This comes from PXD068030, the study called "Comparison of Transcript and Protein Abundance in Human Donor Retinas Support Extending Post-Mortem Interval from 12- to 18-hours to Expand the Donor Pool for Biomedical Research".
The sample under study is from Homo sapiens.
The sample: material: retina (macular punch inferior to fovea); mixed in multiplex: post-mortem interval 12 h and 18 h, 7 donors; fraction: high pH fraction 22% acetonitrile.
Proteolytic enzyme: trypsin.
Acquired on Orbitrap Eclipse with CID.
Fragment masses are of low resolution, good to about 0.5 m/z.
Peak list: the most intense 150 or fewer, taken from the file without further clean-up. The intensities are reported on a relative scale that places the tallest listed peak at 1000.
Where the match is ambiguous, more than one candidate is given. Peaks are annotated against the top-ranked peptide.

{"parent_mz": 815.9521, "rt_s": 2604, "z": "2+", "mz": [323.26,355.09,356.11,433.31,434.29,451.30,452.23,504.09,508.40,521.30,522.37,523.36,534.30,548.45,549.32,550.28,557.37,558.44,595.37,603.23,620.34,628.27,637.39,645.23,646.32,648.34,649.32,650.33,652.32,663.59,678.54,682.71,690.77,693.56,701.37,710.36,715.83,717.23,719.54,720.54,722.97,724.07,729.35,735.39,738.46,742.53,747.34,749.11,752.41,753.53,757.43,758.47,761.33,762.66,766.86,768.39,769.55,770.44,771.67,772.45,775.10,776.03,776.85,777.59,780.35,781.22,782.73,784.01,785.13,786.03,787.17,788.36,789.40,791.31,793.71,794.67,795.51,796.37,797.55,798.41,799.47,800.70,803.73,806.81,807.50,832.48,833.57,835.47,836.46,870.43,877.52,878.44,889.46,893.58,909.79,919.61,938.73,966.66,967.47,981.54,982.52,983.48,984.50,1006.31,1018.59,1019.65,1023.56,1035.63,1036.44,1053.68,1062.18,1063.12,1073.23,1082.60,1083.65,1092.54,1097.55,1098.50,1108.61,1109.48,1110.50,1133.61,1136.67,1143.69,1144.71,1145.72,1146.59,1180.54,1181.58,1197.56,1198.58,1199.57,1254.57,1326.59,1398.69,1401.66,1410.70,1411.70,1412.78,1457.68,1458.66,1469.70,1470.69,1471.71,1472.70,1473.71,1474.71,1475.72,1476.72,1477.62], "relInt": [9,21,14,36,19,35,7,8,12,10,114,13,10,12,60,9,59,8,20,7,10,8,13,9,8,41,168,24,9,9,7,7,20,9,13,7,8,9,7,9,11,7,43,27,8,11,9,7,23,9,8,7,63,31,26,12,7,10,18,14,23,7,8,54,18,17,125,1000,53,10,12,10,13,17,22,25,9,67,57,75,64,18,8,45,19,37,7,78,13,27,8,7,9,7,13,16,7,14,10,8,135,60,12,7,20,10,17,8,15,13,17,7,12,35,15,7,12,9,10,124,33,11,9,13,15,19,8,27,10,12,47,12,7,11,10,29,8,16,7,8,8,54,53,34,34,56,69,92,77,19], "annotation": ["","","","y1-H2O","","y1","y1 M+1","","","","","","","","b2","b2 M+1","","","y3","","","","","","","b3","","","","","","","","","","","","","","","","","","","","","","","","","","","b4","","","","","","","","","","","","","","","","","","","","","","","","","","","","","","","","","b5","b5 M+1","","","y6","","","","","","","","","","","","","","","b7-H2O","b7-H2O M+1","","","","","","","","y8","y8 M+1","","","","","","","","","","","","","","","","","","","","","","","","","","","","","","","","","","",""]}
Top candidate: [TMTpro]-EDVLAGM[Oxidation]SGK[TMTpro]
Confidence: 90%
Not ruled out: n/a
Chemical formula: C57[13C]14H121N13[15N]4O23S | Calculated monoisotopic mass: 1629.8893 Da | Matched intensity: 9% | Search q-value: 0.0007 | Source protein: DNA topoisomerase 2-beta (TOP2B, Q02880) | Protein positions: 1205-1214 | Protein's organism: Homo sapiens | Precursor neutral mass: 1629.890 Da | Order taken from the database: E1-D2, G6-M7, S8-G9